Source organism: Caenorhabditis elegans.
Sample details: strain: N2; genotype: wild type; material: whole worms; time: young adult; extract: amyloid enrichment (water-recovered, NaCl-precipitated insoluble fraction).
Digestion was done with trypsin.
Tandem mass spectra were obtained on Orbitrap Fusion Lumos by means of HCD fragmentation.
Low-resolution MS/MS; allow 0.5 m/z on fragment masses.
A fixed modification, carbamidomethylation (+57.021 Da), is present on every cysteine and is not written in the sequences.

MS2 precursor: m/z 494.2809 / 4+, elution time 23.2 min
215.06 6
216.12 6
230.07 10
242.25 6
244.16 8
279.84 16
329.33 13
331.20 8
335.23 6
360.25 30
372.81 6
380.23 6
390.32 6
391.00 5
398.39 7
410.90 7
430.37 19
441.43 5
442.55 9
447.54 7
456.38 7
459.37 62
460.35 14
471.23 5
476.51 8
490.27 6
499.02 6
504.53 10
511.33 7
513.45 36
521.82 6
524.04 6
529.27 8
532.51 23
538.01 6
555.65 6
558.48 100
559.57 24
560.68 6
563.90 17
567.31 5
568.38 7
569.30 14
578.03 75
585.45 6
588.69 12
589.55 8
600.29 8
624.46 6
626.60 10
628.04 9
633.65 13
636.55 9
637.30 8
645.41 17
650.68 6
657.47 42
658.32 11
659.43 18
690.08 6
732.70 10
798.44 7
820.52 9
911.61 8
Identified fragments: 360.25 = y3 +GRK | 459.37 = y4 +V | 558.48 = y5 +V | 279.84 = y5++ | 657.47 = y6 +V | 329.33 = y6++ | 820.52 = y7 +Y | 532.51 = y9++ +NE | 732.70 = y13++ | 626.60 = y17+++ | 398.39 = b4 | 511.33 = b5 +L | 568.38 = b6 +G | 798.44 = b8 +ET | 911.61 = b9 +L | 456.38 = b9++ | 513.45 = b10++ +N | 578.03 = b11++ +E | 659.43 = b12++ +Y | 380.23 = b4-H2O | 504.53 = b10-H2O++ | 569.30 = b11-NH3++ or b11-H2O++ | 460.35 = y4 M+1 | 559.57 = y5 M+1 | 658.32 = y6 M+1
Assignment: PTKALGETLNEYVVVGRK (confidence 0.99)
Modified residues: none; Elemental formula: C88H148N24O27; Monoisotopic mass: 1973.0946 Da; Error: -0.0 ppm; Intensity explained: 65%; Backbone bonds with an ion: 12 of 17; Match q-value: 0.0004; Protein: Large ribosomal subunit protein eL20 (rpl-18A, O44480); Position in protein: 2-19; Species: Caenorhabditis elegans; Observed mass: 1973.094 Da